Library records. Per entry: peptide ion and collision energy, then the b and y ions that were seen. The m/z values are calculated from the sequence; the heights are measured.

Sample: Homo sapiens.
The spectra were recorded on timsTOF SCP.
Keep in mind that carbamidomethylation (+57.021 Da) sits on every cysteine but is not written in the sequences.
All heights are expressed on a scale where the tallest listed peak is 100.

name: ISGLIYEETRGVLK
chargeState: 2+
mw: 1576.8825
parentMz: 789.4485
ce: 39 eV
mz: [931.521, 371.229, 1320.752, 258.145, 484.313, 647.376, 416.287, 673.436, 1094.584, 572.388, 776.419, 1207.668, 802.478]
relInt: [100, 87, 66, 62, 62, 60, 54, 50, 42, 36, 32, 30, 28]
ann: ["y8", "b4", "y11", "b3", "b5", "b6", "y4", "y6", "y9", "y5", "b7", "y10", "y7"]

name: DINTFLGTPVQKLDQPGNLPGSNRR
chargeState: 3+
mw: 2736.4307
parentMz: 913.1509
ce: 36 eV
mz: [913.496, 835.941, 343.161, 938.511, 1255.167, 1017.546, 444.209, 686.369, 704.361, 1195.629, 970.000]
relInt: [100, 57, 43, 41, 40, 29, 28, 27, 26, 23, 4]
ann: ["y8", "b15++", "b3", "y17++", "y23++", "y19++", "b4", "y6", "b6", "y11", "b18++"]

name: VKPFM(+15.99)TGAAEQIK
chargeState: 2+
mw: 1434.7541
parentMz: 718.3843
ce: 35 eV
mz: [228.171, 388.255, 619.327, 1048.513, 716.394, 588.335, 964.477, 1176.572, 720.375, 919.471, 817.441, 1208.598, 659.372]
relInt: [100, 92, 86, 67, 64, 58, 44, 44, 42, 41, 37, 28, 19]
ann: ["b2", "y3", "b5", "b10", "y7", "y5", "y9", "b11", "b6", "b9", "y8", "y11", "y6"]

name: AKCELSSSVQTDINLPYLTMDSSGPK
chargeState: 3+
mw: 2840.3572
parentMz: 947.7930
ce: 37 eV
mz: [598.287, 767.364, 876.430, 823.906, 872.433, 1033.509, 653.801, 590.278, 768.392, 1090.520, 360.170, 468.229, 1306.594, 689.329, 1098.514, 940.459, 711.850, 721.319, 1184.064, 935.450, 822.366, 475.251, 602.297, 825.906, 301.187, 1195.566, 962.461, 1422.693, 1419.678, 1646.805, 1191.567, 776.361]
relInt: [100, 74, 56, 50, 49, 46, 43, 38, 36, 36, 35, 35, 34, 32, 32, 32, 31, 30, 30, 27, 27, 26, 25, 24, 22, 21, 20, 17, 16, 8, 8, 4]
ann: ["y11++", "b14++", "y16++", "b15++", "b16++", "y19++", "b12++", "y6", "y14++", "b10", "b3", "y9++", "b12", "b6", "y10", "y17++", "y13++", "y7", "b21++", "y9", "y8", "y5", "b5", "y15++", "y3", "y11", "b9", "y13", "b13", "b15", "b11", "b7"]

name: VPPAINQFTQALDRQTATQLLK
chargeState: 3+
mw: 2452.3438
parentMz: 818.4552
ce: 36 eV
mz: [1129.119, 478.302, 867.481, 602.387, 988.532, 529.819, 592.345, 720.404, 1177.645, 926.489, 365.218, 1058.632, 643.875, 373.281, 294.181]
relInt: [100, 92, 73, 67, 67, 62, 54, 51, 48, 46, 44, 44, 38, 33, 32]
ann: ["y20++", "b5", "y15++", "y5", "y17++", "y9++", "b6", "b7", "y21++", "b17++", "b4", "y9", "y11++", "y3", "b3"]

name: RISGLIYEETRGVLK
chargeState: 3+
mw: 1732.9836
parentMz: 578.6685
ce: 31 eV
mz: [527.330, 640.414, 737.904, 794.446, 414.246, 547.796, 802.478, 803.477, 466.264, 688.370, 931.521, 932.520, 673.436, 260.197, 466.764, 689.390, 1094.584, 604.338, 401.743, 357.224, 320.711, 337.221, 416.287, 659.859, 660.880, 402.242, 359.265, 732.906, 1061.563, 789.448, 572.388, 1464.806, 1207.668]
relInt: [100, 71, 51, 40, 38, 33, 27, 24, 20, 18, 18, 17, 16, 16, 13, 12, 12, 11, 11, 10, 10, 10, 9, 9, 7, 6, 5, 5, 5, 5, 5, 3, 1]
ann: ["b5", "b6", "b13++", "b14++", "b4", "y9++", "y7", "b7", "y8++", "b12++", "y8", "b8", "y6", "y2", "b8++", "y12++", "y9", "y10++", "y7++", "b3", "b6++", "y6++", "y4", "b11++", "y11++", "b7++", "y3", "y13++", "b9", "y14++", "y5", "y13", "y10"]

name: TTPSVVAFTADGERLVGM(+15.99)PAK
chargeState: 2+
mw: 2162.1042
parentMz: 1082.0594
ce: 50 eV
mz: [519.260, 1073.577, 1016.556, 315.203, 462.238]
relInt: [100, 83, 79, 46, 44]
ann: ["y5", "y10", "y9", "y3", "y4"]

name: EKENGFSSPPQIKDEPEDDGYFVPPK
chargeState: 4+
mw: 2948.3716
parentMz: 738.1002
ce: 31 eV
mz: [341.218, 1036.005, 818.380, 807.440, 294.181, 587.355, 987.478, 632.298, 440.287, 754.333, 879.384, 519.251, 750.419, 1037.494, 874.923]
relInt: [100, 63, 53, 46, 45, 44, 42, 40, 40, 39, 39, 35, 30, 18, 13]
ann: ["y3", "y18++", "y14++", "y7", "y5++", "y5", "y17++", "y11++", "y4", "y13++", "b8", "y9++", "y6", "y9", "y15++"]

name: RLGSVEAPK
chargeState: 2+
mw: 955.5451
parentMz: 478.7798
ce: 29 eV
mz: [513.314, 642.357, 713.394, 414.246, 687.367, 315.203, 800.451, 244.166]
relInt: [100, 83, 79, 60, 47, 44, 36, 12]
ann: ["b5", "b6", "b7", "b4", "y7", "y3", "y8", "y2"]

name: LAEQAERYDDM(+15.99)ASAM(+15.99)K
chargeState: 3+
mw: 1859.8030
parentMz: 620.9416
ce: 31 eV
mz: [596.267, 442.230, 294.148, 838.848, 710.298, 513.267, 610.258, 874.367, 785.317, 774.327, 670.290, 1191.528]
relInt: [100, 90, 72, 61, 60, 60, 56, 53, 41, 40, 33, 29]
ann: ["b10++", "b4", "y2", "y14++", "y12++", "b5", "y10++", "y15++", "y7", "y13++", "y6", "b10"]

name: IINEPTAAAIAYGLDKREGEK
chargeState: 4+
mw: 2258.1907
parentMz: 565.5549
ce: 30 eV
mz: [633.328, 597.809, 689.870, 725.388, 895.476, 516.278, 760.907, 746.416, 796.426, 810.436, 846.949, 861.442, 668.361, 739.398, 373.711, 341.218, 487.767, 470.261, 974.527, 959.997, 1031.548, 1017.019, 881.473, 462.219, 567.314, 333.177, 1065.594, 431.225, 227.175, 618.321, 1194.611, 276.155, 1265.648, 994.557]
relInt: [100, 72, 51, 44, 38, 32, 29, 25, 23, 23, 15, 15, 14, 13, 13, 11, 11, 11, 11, 10, 10, 10, 9, 9, 8, 7, 7, 7, 7, 7, 7, 6, 6, 4]
ann: ["y11++", "y10++", "y12++", "y13++", "y17++", "y9++", "y14++", "y6", "y15++", "b8", "y16++", "y7", "b6", "b7", "y6++", "b3", "y8++", "b4", "y8", "y18++", "y9", "y19++", "b9", "y4", "b5", "y3", "b11", "y7++", "b2", "y5", "y10", "y2", "y11", "b10"]

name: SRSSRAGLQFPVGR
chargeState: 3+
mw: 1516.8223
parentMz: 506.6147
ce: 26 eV
mz: [331.209, 594.318, 637.852, 545.791, 672.363, 944.531, 815.448, 575.330, 428.262]
relInt: [100, 95, 93, 89, 64, 64, 56, 53, 41]
ann: ["y3", "b11++", "y12++", "b10++", "b13++", "y9", "b8", "y5", "y4"]

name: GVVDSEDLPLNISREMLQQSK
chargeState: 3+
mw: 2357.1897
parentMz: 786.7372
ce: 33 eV
mz: [828.959, 772.417, 1052.023, 886.472, 950.993, 815.378, 1101.557, 458.225, 994.510, 702.294]
relInt: [100, 65, 59, 56, 55, 49, 46, 44, 42, 28]
ann: ["y14++", "y13++", "y18++", "y15++", "y16++", "b8", "y19++", "b5", "y17++", "b7"]

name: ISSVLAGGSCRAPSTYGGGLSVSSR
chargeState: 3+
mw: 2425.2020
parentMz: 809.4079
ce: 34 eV
mz: [571.345, 963.958, 500.308, 928.439, 535.283, 544.779, 804.396, 542.275, 871.418, 634.318, 349.183, 827.902, 1157.066, 580.298, 1020.500, 387.224, 722.864, 448.251, 648.367, 819.432, 705.389, 762.410, 946.470, 628.366, 1113.550, 899.929, 1039.520, 747.887, 1083.543, 685.388, 772.420, 628.824, 288.155, 1159.589, 669.836, 982.495]
relInt: [100, 95, 93, 90, 56, 53, 52, 50, 49, 46, 44, 44, 44, 39, 39, 38, 37, 37, 36, 35, 34, 33, 28, 28, 26, 24, 23, 23, 23, 19, 19, 15, 10, 10, 9, 8]
ann: ["b6", "y20++", "b5", "y19++", "y5", "b11++", "b16++", "y11++", "y17++", "y13++", "y3", "y16++", "y24++", "b12++", "y21++", "b4", "b15++", "y4", "y6", "y9", "y7", "y8", "b20++", "b7", "y23++", "y18++", "b22++", "y15++", "y11", "b8", "b9", "b13++", "b3", "b12", "y14++", "y10"]